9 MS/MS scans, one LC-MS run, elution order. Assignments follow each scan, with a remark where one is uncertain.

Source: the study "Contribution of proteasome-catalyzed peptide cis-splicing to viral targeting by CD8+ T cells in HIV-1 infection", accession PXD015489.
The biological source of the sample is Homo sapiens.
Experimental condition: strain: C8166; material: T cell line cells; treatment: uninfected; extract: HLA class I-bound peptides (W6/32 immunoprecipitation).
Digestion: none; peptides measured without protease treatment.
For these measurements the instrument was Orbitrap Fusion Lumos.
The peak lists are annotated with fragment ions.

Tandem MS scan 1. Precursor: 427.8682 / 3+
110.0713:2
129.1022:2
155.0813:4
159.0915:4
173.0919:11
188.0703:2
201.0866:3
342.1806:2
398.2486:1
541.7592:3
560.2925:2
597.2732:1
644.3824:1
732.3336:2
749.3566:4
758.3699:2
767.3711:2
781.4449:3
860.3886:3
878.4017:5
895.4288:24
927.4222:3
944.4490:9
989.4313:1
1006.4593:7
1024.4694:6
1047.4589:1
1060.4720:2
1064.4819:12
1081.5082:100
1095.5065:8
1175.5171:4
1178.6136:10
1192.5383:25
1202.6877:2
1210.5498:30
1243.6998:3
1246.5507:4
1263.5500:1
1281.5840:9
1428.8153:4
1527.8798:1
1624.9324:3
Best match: unknown

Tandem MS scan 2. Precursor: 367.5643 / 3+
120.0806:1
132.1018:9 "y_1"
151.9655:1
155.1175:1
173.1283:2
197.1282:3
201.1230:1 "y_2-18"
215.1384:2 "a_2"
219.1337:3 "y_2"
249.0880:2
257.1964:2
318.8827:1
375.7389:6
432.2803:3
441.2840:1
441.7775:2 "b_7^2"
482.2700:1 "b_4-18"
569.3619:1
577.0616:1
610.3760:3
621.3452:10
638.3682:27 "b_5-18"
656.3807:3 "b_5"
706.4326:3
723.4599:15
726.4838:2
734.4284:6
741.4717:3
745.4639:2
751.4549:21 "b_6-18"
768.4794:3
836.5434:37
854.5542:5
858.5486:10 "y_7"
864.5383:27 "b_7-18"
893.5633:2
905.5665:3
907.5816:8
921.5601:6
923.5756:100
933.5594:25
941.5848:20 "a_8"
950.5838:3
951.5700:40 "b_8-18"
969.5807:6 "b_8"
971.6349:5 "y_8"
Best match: ELTRRLLSL (0.95)
Calculated monoisotopic mass: 1099.6713 Da
Precursor error: -0.2 ppm
Bonds covered: 5 of 8
Protein: Prolyl 4-hydroxylase subunit alpha-2 (P4HA2, O15460)
Taxon: Homo sapiens
Residues the ladder does not order: T3-R5

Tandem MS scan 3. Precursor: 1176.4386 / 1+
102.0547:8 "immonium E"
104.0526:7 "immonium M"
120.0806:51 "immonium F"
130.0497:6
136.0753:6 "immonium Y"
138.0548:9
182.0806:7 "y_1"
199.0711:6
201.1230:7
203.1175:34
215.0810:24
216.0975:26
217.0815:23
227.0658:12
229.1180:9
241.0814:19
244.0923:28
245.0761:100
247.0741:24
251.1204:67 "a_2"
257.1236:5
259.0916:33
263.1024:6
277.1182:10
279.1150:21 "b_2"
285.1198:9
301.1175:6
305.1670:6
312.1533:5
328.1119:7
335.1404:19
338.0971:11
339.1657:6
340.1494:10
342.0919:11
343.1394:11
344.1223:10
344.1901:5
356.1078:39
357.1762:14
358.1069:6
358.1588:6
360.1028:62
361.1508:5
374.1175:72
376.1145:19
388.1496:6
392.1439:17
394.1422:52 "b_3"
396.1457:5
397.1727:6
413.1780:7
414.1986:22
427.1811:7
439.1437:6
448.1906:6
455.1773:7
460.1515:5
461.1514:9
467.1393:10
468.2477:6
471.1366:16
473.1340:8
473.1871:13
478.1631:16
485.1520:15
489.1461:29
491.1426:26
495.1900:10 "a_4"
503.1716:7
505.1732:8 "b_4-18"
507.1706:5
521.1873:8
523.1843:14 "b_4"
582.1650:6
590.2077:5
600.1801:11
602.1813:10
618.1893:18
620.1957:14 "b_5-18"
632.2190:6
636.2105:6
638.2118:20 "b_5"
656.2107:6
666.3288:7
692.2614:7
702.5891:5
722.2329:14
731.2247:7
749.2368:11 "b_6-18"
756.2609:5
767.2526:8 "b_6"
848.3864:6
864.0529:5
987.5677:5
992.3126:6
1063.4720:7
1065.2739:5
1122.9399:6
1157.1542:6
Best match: FMDEDEEVY (0.95)
Calculated monoisotopic mass: 1175.4329 Da
Precursor error: -1.3 ppm
Bonds covered: 6 of 8
Protein: Microfibrillar-associated protein 1 (MFAP1, P55081)
Taxon: Homo sapiens
Residues the ladder does not order: F1-M2, E7-V8

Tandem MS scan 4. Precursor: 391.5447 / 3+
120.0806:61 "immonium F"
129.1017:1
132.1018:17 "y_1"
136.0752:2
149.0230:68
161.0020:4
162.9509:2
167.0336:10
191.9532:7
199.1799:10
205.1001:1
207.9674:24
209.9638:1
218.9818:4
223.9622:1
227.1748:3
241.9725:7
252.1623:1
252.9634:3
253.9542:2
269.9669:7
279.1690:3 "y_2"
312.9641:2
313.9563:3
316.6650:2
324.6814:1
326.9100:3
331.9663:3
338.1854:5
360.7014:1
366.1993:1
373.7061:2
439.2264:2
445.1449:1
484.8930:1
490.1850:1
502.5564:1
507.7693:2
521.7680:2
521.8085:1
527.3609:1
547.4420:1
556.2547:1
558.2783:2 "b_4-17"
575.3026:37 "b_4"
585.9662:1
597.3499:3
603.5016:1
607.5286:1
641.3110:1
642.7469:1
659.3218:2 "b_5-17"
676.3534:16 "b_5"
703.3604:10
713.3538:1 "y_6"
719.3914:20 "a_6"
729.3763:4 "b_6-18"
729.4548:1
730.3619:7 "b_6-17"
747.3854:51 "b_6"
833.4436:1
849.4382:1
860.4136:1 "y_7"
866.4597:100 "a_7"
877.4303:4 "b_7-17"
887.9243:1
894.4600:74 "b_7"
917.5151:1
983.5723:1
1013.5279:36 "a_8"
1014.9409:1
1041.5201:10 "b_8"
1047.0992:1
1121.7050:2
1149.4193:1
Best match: RRFDTAFFL (0.98)
Calculated monoisotopic mass: 1171.6138 Da
Precursor error: -1.3 ppm
Bonds covered: 7 of 8
Protein: Acyl-coenzyme A diphosphatase NUDT19 (NUDT19, A8MXV4)
Taxon: Homo sapiens
Residues the ladder does not order: none

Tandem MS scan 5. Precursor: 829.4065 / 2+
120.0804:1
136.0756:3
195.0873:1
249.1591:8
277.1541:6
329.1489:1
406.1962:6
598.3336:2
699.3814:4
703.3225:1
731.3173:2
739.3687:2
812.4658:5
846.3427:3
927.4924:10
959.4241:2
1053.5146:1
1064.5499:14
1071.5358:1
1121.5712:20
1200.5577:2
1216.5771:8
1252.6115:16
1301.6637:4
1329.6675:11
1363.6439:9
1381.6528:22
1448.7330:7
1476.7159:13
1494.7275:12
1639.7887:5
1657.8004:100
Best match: no reliable match

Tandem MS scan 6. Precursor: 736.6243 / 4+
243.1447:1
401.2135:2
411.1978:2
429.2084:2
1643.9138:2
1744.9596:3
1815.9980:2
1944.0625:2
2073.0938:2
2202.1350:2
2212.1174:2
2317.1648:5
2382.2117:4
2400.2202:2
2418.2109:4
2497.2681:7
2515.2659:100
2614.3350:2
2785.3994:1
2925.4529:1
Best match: unknown

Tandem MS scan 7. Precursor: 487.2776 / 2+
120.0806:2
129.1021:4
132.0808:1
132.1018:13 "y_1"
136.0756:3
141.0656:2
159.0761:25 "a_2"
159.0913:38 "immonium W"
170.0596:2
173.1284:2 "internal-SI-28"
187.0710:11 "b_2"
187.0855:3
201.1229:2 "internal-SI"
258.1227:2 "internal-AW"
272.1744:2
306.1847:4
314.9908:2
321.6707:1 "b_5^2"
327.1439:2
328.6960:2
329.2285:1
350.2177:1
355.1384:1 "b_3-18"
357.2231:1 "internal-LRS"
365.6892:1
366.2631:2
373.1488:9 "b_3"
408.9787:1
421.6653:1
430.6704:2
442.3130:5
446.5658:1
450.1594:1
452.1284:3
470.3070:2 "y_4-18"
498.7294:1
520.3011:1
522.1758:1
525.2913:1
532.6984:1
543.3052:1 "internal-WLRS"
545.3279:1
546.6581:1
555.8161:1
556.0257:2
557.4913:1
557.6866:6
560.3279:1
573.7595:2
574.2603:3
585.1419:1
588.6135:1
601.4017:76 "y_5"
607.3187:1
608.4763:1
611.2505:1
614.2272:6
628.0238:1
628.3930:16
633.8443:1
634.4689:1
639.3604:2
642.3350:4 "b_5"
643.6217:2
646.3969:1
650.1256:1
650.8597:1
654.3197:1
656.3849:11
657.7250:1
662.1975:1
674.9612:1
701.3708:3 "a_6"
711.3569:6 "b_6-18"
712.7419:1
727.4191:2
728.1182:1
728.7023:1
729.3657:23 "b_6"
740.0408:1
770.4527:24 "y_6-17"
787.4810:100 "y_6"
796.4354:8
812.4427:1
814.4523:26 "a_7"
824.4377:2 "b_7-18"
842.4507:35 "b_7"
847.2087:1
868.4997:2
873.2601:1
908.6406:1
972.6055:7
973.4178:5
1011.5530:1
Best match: DAWLRSIL (0.90)
Calculated monoisotopic mass: 972.5393 Da
Precursor error: +1.4 ppm
Bonds covered: 5 of 7
Protein: Conserved oligomeric Golgi complex subunit 8 (COG8, Q96MW5)
Taxon: Homo sapiens
Residues the ladder does not order: D1-A2, L4-R5

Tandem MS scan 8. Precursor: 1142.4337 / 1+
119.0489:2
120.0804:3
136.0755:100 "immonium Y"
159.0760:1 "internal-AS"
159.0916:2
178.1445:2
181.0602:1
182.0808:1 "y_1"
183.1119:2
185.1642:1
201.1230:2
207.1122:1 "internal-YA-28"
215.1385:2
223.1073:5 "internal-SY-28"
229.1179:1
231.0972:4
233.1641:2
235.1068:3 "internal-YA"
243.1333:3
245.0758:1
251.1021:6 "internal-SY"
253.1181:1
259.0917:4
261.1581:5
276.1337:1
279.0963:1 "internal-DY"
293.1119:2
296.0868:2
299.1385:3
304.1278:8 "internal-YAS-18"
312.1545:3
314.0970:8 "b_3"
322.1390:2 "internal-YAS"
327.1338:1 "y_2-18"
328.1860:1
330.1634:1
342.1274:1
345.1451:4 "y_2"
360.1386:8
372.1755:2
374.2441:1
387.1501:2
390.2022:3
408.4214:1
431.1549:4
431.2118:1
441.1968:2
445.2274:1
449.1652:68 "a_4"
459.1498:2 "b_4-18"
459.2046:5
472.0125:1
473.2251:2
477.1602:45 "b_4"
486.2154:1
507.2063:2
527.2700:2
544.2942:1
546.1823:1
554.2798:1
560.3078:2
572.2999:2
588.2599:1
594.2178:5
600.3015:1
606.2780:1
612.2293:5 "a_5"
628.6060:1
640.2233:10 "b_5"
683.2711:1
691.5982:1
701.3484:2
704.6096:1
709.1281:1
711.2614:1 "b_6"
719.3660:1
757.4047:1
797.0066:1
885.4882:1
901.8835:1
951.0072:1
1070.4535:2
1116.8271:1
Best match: [Gln->pyro-Glu]-QSDYYASYY (0.90)
Calculated monoisotopic mass: 1141.4240 Da
Precursor error: +2.1 ppm
Bonds covered: 6 of 8
Protein: Protein transport protein Sec16A (SEC16A, O15027)
Taxon: Homo sapiens
Residues the ladder does not order: Q1-D3

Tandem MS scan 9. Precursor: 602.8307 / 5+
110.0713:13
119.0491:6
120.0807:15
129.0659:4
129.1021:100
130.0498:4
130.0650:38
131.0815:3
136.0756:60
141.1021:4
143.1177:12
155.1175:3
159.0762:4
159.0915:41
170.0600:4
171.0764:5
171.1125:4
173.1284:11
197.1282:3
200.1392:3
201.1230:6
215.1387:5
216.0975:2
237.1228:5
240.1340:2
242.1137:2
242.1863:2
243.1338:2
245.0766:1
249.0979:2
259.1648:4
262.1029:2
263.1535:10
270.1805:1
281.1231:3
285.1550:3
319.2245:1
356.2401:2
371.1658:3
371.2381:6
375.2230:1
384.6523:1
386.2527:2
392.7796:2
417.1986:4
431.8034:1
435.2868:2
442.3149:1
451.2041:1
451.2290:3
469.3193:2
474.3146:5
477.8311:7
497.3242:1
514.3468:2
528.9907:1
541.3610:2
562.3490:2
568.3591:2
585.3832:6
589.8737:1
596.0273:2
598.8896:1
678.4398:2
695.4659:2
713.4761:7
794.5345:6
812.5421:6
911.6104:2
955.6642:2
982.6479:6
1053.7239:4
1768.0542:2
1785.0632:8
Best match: unassigned